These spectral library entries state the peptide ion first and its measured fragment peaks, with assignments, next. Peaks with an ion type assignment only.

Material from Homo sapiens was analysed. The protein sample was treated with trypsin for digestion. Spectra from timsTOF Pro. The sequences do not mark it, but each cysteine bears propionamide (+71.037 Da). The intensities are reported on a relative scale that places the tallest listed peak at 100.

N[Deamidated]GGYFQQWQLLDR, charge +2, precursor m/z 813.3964
290.147 [10.0] <y2>
403.233 [37.6] <y3>
512.213 [34.2] <a5>
516.313 [73.7] <y4>
540.212 [34.7] <b5>
626.356 [12.0] <y5-18>
627.341 [11.1] <y5-17>
644.371 [51.3] <y5>
668.262 [18.0] <b6>
779.307 [7.1] <b7-17>
796.327 [27.8] <b7>
804.890 [9.6] <parent-17^2>
830.451 [100.0] <y6>
958.508 [81.7] <y7>
982.405 [12.4] <b8>
1069.539 [12.7] <y8-17>
1086.563 [68.1] <y8>
1223.555 [7.2] <b10>
1233.633 [49.2] <y9>
Posterior probability: 98%

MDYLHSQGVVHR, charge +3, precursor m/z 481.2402
312.180 [21.5] <y2>
338.180 [4.7] <internal-LHS>
391.717 [8.9] <y7^2>
399.218 [4.6] <y10^3>
411.247 [39.9] <y3>
414.212 [9.6] <internal-YLH>
451.242 [4.3] <y8-18^2>
460.249 [43.7] <y8^2>
507.791 [5.2] <y9-18^2>
510.317 [6.7] <y4>
529.243 [7.1] <internal-DYLH>
567.334 [45.2] <y5>
589.316 [4.8] <y10-18^2>
598.318 [7.6] <y10^2>
646.830 [13.5] <y11-18^2>
655.837 [37.9] <y11^2>
656.335 [41.1] <y11^2 iso1>
678.372 [12.5] <y6-17>
695.393 [51.1] <y6>
765.399 [13.1] <y7-17>
782.427 [100.0] <y7>
902.453 [6.9] <y8-17>
919.486 [40.7] <y8>
1032.566 [7.2] <y9>
Posterior probability: 99%